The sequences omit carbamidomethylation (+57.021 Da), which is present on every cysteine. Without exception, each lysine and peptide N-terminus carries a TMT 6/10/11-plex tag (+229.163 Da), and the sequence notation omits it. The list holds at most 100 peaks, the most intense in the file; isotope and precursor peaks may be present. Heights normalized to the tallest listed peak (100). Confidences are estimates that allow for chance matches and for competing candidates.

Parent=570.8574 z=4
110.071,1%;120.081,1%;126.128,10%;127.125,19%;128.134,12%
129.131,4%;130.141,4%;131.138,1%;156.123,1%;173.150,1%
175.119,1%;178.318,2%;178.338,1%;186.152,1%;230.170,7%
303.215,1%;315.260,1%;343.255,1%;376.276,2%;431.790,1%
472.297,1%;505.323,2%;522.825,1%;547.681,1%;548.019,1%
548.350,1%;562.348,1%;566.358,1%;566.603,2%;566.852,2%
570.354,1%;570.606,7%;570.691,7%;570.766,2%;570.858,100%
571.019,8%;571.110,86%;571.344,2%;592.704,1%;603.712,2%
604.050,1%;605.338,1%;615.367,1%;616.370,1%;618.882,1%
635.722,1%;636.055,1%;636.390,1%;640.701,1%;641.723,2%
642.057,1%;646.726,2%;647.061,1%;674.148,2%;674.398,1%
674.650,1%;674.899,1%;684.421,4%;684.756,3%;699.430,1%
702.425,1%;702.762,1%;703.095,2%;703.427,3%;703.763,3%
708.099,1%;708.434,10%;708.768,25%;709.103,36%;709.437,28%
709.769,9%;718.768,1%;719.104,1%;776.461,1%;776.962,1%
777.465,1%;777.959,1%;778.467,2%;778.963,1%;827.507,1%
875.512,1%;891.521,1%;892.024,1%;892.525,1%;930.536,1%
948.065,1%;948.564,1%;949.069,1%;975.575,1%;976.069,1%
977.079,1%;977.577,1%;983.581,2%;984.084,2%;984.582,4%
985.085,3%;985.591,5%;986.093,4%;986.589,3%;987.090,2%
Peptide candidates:
1. IESQKLNFKEK - highly likely, 90%
Modified residues: only the fixed ones
Formula: C93[13C]16H182N20[15N]4O27
Mass error: -0.9 ppm
Bonds covered: 8 of 10
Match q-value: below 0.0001
From protein: Microtubule-associated protein 4 (MAP4, P27816)
Residues: 1056-1066
Taxon: Homo sapiens
Marked peaks: y1 376.276, y2 505.323, y3^2+ 431.790, y5^2+ 562.348, y6^2+ 618.882, y9^3+ 603.712, y10^3+ 646.726, b1 343.255, b2 472.297, b5^2+ 522.825, b7^2+ 636.390, b9^3+ 592.704, b10^3+ 635.722, a1 315.260, precursor-H2O^4+ 566.358, precursor-NH3^4+ 566.603, precursor^4+ 570.858, imm(F) 120.081, tag ion 230.170, tag reporter 126.128, tag reporter 127.125, tag reporter 128.134, tag reporter 129.131, tag reporter 130.141, tag reporter 131.138, precursor-NH3^4+ isotope 566.852, precursor^4+ isotope 571.110, y9^3+ isotope 604.050, b10^3+ isotope 636.055, y10^3+ isotope 647.061

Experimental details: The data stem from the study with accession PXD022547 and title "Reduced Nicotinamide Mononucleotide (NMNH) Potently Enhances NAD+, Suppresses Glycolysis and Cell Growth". The sample comes from Homo sapiens. Proteins were subjected to digestion with trypsin. Instrument used: Orbitrap Fusion Lumos. Fragmentation used: HCD.